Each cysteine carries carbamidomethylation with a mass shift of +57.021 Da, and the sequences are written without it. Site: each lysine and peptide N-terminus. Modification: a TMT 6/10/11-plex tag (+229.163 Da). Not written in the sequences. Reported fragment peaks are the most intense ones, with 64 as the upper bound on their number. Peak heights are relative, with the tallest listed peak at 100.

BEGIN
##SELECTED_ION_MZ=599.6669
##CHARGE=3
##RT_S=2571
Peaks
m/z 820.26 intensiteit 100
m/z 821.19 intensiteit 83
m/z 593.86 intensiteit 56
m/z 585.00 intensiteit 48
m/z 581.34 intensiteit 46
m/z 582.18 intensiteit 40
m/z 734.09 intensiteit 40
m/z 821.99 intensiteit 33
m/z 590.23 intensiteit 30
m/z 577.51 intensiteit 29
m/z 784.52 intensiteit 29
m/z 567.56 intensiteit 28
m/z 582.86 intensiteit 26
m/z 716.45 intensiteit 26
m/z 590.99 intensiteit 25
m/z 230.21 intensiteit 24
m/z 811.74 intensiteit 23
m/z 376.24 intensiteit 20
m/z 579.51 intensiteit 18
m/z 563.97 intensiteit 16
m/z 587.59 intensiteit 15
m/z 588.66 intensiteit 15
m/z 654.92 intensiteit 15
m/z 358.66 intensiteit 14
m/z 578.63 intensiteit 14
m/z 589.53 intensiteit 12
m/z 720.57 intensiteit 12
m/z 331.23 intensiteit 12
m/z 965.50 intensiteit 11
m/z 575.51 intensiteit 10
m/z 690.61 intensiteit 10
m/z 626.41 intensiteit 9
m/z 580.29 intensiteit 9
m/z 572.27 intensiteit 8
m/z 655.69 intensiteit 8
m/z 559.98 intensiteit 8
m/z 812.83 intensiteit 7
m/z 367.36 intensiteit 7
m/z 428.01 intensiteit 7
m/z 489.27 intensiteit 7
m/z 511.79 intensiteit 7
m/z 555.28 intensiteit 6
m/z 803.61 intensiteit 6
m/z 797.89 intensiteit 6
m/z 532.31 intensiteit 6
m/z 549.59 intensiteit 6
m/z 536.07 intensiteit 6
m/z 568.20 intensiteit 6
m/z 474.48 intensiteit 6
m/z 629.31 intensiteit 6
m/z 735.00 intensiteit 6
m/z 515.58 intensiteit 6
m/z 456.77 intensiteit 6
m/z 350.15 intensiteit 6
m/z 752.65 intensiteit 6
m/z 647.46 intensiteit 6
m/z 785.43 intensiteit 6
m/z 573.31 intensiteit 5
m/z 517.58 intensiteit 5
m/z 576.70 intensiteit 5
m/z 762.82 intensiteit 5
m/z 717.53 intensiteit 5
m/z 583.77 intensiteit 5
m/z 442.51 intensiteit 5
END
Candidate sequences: {"TSAGTSSSGVSNRK": 0.99}
Chemical formula: C67[13C]8H131N21[15N]2O27
Monoisotopic mass: 1795.9794 Da
Error: -0.3 ppm
Backbone bonds with an ion: 7 of 13
Protein match: Histone-lysine N-methyltransferase 2A (KMT2A, Q03164)
Order not fixed by the main ion series: S6-G9, V10-R13
Fragment matches:
593.86  p-H2O(3+)
734.09  b6 or y13(2+)
376.24  y1
654.92  y11(2+)
331.23  b1
965.50  b9
575.51  y9(2+)
690.61  y12(2+)
626.41  y10(2+)

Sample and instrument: The sample was sourced from Homo sapiens. The study used BioID2 proximity labeling in intact cells to find proteins that selectively interact with the GTP-bound (active) form of Gαi1. Biotinylated proteins from cells expressing BioID2-tagged Gαi1 constructs, including a constitutively active mutant, were compared by TMT 10-plex quantitative proteomics. All conditions are multiplexed in one pooled, fractionated sample. Protein digestion was performed with trypsin. Acquisition details: instrument Orbitrap Fusion, fragmentation CID. Fragments were measured at unit resolution, so match them within 0.5 m/z.